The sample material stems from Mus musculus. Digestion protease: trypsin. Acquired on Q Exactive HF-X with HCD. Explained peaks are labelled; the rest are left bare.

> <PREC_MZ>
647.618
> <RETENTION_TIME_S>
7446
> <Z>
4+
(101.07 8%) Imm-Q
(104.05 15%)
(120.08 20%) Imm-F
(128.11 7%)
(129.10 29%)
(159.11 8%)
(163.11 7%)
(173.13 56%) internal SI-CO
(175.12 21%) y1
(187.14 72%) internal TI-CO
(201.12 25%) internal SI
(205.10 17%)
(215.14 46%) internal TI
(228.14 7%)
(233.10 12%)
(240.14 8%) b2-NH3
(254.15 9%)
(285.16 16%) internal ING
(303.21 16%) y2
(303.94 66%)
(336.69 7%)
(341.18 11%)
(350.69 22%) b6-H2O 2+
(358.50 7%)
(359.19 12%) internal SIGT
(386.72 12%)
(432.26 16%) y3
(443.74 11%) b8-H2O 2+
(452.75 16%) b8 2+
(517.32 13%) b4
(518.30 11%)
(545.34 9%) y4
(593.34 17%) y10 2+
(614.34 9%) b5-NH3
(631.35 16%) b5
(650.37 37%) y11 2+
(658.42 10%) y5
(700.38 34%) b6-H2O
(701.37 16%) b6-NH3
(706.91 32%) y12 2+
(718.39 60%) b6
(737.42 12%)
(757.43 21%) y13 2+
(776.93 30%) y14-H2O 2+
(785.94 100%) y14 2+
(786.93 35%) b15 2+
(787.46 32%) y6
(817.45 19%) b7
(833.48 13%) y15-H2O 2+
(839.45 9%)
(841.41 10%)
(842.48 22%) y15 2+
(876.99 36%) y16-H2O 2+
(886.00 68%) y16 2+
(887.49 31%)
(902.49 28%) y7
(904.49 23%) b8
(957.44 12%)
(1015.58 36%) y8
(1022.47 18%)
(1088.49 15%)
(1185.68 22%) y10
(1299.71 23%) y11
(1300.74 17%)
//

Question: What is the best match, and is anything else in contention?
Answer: KQFINSVSIGTINGLLDELLEKR
Est. probability: 99%

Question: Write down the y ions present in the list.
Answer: y1, y2, y3, y4, y5, y6, y7, y8, y10, y11, y12, y13, y14, y15 and y16.

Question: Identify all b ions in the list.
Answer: b4, b5, b6, b7, b8 and b15.

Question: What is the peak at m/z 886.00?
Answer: m/z 886.00 is identified as y16 2+, representing the last 16 residues (SIGTINGLLDELLEKR), charge 2+.